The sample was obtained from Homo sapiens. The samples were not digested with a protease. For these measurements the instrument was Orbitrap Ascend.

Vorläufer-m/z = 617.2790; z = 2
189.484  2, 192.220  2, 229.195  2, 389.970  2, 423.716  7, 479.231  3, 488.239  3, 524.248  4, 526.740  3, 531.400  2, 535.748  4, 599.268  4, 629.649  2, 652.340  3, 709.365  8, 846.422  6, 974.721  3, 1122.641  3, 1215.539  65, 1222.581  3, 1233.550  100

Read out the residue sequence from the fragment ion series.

Converting the precursor at m/z 617.2790 (2+) to neutral mass gives 1232.543 Da.

y ladder, starting at 19.018 for water plus a proton, read from the C-terminus:
y ion 524.248: +505.230 = a gap (residues unknown)
y ion 652.340: +128.092 = K
y ion 709.365: +57.025 = G
y ion 846.422: +137.057 = H
Delta (MH+ - last y): 387.13 = a gap (residues unknown)

Partial sequence: [387.13]HGK[505.230].

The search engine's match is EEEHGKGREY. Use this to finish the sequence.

The gap of 387.13 is EEE, calculated 387.128.
The gap of 505.230 is GREY, calculated 505.228.
Peptide mass: 1232.542 Da (calculated).

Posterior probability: 99%
Peak assignments: y7^2 at 423.716, y8-H2O^2 at 479.231, y8^2 at 488.239, y4 at 524.248, b9^2 at 526.740, y5 at 652.340, y6 at 709.365, y7 at 846.422, precursor at 1233.550